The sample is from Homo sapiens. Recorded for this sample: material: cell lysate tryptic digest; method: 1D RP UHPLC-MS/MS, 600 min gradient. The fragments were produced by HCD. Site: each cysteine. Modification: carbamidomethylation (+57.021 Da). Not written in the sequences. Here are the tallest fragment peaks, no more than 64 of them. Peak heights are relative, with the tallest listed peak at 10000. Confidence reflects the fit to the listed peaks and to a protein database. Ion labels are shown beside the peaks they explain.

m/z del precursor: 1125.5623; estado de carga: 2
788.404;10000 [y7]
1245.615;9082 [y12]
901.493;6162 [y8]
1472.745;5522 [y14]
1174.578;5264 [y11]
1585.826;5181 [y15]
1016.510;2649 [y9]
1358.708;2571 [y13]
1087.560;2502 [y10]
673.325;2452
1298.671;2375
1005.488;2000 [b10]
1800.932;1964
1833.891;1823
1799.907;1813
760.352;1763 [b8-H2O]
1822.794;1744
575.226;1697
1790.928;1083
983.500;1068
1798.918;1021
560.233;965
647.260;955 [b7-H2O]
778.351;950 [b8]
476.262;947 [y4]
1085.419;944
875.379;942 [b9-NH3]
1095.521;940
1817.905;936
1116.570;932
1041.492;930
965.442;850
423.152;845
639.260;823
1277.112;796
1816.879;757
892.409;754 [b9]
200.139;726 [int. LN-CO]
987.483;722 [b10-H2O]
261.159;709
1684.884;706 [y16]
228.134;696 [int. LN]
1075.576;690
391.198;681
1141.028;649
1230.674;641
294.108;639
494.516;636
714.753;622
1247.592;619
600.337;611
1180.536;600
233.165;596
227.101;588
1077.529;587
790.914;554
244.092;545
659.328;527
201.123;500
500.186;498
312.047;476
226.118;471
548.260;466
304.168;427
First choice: FGGCGSVLNIASADLPNTGRPF
Conf.: near certain
Other possibilities: none close
Share of listed intensity explained: 60%; Bond coverage: 11 of 21; Taxon: Homo sapiens; Order not shown by the fragments: F1-S6, P16-T18, G19-F22